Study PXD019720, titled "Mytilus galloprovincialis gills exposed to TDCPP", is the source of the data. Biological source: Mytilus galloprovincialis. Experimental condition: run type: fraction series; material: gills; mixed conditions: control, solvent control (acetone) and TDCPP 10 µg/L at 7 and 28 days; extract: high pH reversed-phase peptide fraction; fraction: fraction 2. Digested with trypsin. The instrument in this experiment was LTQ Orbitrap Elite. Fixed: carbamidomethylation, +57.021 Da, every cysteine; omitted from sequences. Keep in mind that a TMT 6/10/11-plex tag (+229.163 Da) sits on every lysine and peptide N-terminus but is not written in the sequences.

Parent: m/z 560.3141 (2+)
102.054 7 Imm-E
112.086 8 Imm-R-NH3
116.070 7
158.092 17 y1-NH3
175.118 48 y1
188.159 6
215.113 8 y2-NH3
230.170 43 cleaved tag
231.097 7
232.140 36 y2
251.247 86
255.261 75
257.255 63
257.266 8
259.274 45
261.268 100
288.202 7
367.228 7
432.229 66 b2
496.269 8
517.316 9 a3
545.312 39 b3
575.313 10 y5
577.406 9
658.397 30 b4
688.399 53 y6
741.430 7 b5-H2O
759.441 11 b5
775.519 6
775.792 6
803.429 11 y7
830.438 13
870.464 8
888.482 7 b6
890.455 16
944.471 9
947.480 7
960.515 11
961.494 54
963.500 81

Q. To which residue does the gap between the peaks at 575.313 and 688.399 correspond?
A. The gap is 113.086, which matches leucine or isoleucine (L/I), residue mass 113.084.

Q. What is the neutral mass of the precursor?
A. 1118.614 Da [(m/z − 1.00728) × 2].

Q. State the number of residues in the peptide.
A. 8 residues.

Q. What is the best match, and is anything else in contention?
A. SDILTEGR
Match confidence: 0.99

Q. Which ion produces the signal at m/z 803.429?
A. The peak at m/z 803.429 is assigned to y7, which represents the last 7 residues (DILTEGR), charge 1+.

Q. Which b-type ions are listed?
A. b2, b3, b4, b5 and b6.

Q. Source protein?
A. VWFA domain-containing protein (MGAL_10B041648, A0A8B6HQZ2), residues 501 to 508.